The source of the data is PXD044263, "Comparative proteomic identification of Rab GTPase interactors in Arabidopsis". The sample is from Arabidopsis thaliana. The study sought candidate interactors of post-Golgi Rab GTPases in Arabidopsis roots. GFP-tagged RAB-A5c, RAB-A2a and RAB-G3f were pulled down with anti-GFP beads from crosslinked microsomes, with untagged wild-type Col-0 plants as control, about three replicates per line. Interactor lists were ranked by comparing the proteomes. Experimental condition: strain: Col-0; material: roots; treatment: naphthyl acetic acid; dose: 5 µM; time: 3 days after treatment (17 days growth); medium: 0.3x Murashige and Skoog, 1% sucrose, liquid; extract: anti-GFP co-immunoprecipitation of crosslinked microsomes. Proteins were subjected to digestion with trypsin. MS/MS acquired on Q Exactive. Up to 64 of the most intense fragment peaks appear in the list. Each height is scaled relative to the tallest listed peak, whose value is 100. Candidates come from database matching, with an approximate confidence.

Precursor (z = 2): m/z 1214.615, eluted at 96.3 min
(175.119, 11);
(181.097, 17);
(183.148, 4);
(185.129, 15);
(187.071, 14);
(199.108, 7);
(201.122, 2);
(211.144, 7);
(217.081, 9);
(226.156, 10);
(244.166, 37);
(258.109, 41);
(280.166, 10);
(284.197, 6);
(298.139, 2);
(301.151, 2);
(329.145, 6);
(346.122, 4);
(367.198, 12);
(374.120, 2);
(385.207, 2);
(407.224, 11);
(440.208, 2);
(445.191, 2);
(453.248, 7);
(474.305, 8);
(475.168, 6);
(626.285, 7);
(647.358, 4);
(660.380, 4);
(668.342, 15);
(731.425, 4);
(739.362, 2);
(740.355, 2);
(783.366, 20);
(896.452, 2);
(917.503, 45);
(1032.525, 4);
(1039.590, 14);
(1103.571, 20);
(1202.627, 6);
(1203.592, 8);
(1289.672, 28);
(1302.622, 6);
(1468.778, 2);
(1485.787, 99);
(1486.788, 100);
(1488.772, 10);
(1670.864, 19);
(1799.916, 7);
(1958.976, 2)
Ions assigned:
y13+i: 1486.79
y13: 1485.79
y7: 917.50
y11: 1289.67
y9: 1103.57
y15: 1670.86
b2: 185.13
int. EG: 187.07
y1: 175.12
int. TD: 217.08
y4: 474.31
y16: 1799.92
y10: 1202.63
int. TDEE: 475.17
b3: 284.20
y8: 1032.53
y5: 660.38
int. TDE: 346.12
y6: 731.43
y13-NH3: 1468.78
int. DEE: 374.12
int. VT: 201.12
b7-H2O: 740.36
int. VTDE: 445.19
Putative IDs:
* AIVTDEEGQPVSVADWAWSLVR - very high, 99%
Modified residues: none | Elemental formula: C109H166N28O35 | Cleavages seen: 14 of 21 | Protein match: Probable LRR receptor-like serine/threonine-protein kinase RKF3 (RKF3, P93050) | Location: 487-508 | Taxon: Arabidopsis thaliana | Neutral mass: 2427.215 Da